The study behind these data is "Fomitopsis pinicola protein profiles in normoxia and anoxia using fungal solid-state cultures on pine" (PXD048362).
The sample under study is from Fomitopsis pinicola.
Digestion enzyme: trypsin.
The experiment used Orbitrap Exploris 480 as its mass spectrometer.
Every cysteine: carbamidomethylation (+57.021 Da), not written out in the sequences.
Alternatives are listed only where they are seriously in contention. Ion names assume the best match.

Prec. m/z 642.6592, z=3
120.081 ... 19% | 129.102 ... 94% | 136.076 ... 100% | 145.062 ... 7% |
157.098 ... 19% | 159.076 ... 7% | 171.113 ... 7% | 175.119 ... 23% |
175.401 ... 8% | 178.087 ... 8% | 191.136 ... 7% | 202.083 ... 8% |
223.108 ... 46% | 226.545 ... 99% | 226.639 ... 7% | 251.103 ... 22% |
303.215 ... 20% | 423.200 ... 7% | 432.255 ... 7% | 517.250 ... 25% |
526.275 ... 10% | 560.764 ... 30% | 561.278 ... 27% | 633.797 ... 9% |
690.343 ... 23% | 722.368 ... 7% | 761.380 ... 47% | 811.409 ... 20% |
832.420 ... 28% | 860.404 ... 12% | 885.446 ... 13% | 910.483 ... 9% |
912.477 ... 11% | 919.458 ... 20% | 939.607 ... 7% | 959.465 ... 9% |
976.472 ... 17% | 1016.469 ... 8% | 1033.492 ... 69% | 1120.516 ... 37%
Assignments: 526.275 = y(5); 811.409 = y(8); 910.483 = y(9); 885.446 = y(17)++; 157.098 = b(2); 722.368 = y(7)-H2O; 129.102 = a(2); 120.081 = immonium F
Call: GVGGFFSHNLVAVDAGNHK
Confidence: possible
Alternatives: none